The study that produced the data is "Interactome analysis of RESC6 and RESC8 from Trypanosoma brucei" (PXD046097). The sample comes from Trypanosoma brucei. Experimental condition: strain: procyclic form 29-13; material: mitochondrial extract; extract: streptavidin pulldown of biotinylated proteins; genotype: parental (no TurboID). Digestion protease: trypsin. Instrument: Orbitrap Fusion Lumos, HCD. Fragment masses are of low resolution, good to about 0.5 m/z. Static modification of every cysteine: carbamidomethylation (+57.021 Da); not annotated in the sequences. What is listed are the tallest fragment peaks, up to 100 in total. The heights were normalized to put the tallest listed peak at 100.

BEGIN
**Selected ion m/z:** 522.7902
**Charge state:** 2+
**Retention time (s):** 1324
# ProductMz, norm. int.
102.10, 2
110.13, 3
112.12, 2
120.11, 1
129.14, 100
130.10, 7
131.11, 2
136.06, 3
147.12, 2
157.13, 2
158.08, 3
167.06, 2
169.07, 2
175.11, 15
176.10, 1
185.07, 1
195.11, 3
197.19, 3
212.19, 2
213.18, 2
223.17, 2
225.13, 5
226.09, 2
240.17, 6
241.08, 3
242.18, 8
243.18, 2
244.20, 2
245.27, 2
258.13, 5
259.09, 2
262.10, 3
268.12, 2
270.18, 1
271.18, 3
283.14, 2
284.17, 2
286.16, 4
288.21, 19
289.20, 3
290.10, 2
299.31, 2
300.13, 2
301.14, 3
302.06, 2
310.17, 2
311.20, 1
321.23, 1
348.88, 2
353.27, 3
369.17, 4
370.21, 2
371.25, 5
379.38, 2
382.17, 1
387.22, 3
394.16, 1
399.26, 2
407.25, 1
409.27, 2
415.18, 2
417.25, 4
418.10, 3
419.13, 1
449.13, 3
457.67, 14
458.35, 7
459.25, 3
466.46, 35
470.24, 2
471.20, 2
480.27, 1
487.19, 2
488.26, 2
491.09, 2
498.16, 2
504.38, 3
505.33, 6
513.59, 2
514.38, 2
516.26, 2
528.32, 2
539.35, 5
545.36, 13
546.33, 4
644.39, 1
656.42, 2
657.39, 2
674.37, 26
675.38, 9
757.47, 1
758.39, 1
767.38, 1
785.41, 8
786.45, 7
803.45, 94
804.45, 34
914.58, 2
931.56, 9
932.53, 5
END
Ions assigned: y1 = 175.11 | y2 = 288.21 | y3 = 417.25 | y4 = 545.36 | y5 = 674.37 | y6 = 803.45 | y7 = 931.56 | y7^2 = 466.46 | b2 = 242.18 | b3 = 371.25 | y1-H2O = 157.13 | y1-NH3 = 158.08 | y2-NH3 = 271.18 | y4-NH3 = 528.32 | y5-H2O = 656.42 | y6-H2O = 785.41 | b2-NH3 = 225.13 | b3-H2O = 353.27 | y4+i = 546.33 | y5+i = 675.38 | y6+i = 804.45 | y7+i = 932.53
Putative IDs:
1. LKEEQEIR, 99%
Monoisotopic mass: 1043.5611 Da
Explained intensity: 51%
Bond coverage: 7 of 7
Source protein: Acireductone dioxygenase (Fe(2+)-requiring) (Tb04.5D20.430, Q57UT9)
Residues: 11-18
Precursor neutral mass: 1043.566 Da
Order not shown by the fragments: none